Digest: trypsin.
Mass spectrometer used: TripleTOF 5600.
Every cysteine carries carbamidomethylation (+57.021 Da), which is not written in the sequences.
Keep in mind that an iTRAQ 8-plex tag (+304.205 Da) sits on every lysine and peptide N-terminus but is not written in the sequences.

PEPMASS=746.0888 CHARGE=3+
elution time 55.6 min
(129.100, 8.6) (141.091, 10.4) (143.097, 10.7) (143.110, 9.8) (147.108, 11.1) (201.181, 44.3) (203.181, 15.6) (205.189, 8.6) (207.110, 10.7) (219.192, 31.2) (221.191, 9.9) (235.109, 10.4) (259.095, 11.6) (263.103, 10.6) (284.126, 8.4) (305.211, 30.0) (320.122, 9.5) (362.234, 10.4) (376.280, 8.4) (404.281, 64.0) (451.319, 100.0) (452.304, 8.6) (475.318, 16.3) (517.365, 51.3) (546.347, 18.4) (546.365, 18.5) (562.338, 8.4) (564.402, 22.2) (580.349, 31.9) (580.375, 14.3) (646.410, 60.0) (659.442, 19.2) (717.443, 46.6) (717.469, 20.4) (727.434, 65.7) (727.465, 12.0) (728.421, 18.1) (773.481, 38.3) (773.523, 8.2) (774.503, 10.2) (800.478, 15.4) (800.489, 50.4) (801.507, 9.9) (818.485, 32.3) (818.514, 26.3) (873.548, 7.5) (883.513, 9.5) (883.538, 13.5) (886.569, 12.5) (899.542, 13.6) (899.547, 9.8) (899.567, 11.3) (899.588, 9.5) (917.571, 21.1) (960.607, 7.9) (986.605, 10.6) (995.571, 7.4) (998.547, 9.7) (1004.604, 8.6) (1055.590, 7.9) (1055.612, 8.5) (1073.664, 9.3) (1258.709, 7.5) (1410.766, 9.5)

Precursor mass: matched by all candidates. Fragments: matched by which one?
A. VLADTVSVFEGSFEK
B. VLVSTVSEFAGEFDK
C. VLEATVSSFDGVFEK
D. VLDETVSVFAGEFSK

Best fit: C
Matched b and y ions by option: 4 for A, 3 for B, 12 for C and 3 for D.

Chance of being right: 0.99
Annotation:
  451.319 y1
  727.434 y3
  883.513 y5
  998.547 y6
  404.281 b1
  517.365 b2
  646.410 b3
  717.443 b4
  818.485 b5
  917.571 b6
  1004.604 b7
  1410.766 b11
  800.478 b5-H2O
  899.547 b6-H2O
  376.280 a1
  235.109 int(SF)
  263.103 int(FD)
  320.122 int(FDG)
  305.211 intact tag
Looks chimeric with: GIALNLENENVGIVVFGSDTAIK, 4+, precursor 746.18. Ions: b2 475.318, y2 564.402, b4 659.442, b5 773.481, b6 886.569, y7 995.571